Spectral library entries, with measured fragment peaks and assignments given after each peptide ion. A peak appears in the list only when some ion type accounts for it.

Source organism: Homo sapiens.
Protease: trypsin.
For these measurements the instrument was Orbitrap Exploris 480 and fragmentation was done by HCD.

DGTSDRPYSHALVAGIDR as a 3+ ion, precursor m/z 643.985
630.360 / 100% y6
743.444 / 93% y7
531.290 / 87% y5
558.740 / 79% b10 2+
594.259 / 79% b11 2+
814.481 / 70% y8
979.414 / 69% b9
175.119 / 52% y1
549.733 / 40% b10-H2O 2+
460.252 / 32% y4
650.804 / 23% b12 2+
961.399 / 21% b9-H2O
828.935 / 17% y15 2+
892.384 / 12% b8
864.388 / 10% a8
476.274 / 9% y9 2+
209.104 / 8% internal HA
197.105 / 8% internal SH-CO
173.056 / 8% b2
1116.474 / 8% b10
727.904 / 8% y13 2+
514.264 / 7% y5-NH3
879.457 / 6% y16 2+
585.259 / 6% b11-H2O 2+
700.335 / 5% b13 2+
181.110 / 5% internal HA-CO
273.120 / 5% y2-NH3
274.104 / 4% b3
225.099 / 4% internal SH
158.094 / 4% y1-NH3
Confidence in the match: 0.99

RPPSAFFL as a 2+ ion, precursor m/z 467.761
120.081 / 100% immonium F
656.354 / 59% b6
628.359 / 37% a6
775.428 / 33% a7
509.285 / 24% b5
803.422 / 18% b7
132.102 / 17% y1
279.171 / 15% y2
481.293 / 7% a5
491.276 / 2% b5-H2O
638.347 / 2% b6-H2O
420.241 / 1% b4-H2O
328.679 / 1% b6 2+
254.161 / 1% b2
Confidence in the match: 0.95

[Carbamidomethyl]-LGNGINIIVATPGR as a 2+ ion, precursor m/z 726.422
143.118 / 100% a1
940.560 / 76% y9
713.433 / 57% y7
399.201 / 40% b4
600.347 / 37% y6
501.281 / 29% y5
329.195 / 27% y3
1281.750 / 25% y13
228.136 / 23% b2
430.241 / 23% y4
484.288 / 21% a5
1110.667 / 21% y11
826.527 / 20% y8
175.120 / 19% y1
342.178 / 15% b3
512.287 / 15% b5
739.405 / 13% b7
626.330 / 11% b6
1053.649 / 10% y10
495.258 / 9% b5-NH3
Confidence in the match: 0.90

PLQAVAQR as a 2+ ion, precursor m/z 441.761
183.150 / 100% a2
672.380 / 66% y6
544.322 / 41% y5
211.145 / 30% b2
175.119 / 29% y1
785.468 / 25% y7
473.287 / 17% y4
374.215 / 13% y3
655.359 / 13% y6-NH3
339.207 / 9% b3
200.105 / 6% internal QA
357.187 / 4% y3-NH3
158.094 / 4% y1-NH3
Confidence in the match: 0.99